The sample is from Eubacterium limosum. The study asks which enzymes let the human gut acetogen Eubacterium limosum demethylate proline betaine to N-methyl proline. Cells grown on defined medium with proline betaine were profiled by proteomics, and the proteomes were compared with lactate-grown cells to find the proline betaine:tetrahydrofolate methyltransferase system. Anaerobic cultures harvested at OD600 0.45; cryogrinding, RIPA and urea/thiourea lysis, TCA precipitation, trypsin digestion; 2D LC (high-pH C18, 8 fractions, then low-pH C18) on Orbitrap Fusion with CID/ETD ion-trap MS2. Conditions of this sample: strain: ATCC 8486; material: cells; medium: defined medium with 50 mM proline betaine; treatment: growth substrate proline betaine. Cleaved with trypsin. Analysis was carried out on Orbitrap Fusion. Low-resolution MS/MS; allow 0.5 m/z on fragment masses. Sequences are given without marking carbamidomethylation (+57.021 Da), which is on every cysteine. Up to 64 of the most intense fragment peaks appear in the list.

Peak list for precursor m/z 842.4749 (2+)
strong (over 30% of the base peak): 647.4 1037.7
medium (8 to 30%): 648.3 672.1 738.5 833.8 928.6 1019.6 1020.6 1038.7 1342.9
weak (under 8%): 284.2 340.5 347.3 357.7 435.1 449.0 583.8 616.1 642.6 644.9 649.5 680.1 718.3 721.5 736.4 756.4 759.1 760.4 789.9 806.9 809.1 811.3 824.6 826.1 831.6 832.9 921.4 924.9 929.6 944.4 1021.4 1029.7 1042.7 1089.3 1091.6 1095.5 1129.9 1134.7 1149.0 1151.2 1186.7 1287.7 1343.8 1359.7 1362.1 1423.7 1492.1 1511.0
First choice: LVIATGSNPAIPDLFR
Assignment confidence: 99%
Formula: C77H126N20O22
Monoisotopic mass: 1682.9356 Da
Explained intensity: 73%
Bond coverage: 8 of 15
Neutral mass: 1682.935 Da
Residues whose order the peaks leave open: L1-I3, G6-S7, P9-A10, P12-D13, L14-R16
Peaks accounted for:
435.1	y3
647.4	y5
760.4	y6
928.6	y8
1042.7	y9
1186.7	y11
1287.7	y12
680.1	y13^2+
642.6	b7
756.4	b8
1037.7	b11
738.5	b8-H2O
1019.6	b11-H2O
1020.6	b11-NH3
833.8	precursor-H2O^2+
648.3	y5 M+1
929.6	y8 M+1
1021.4	b11-NH3 M+1
1038.7	b11 M+1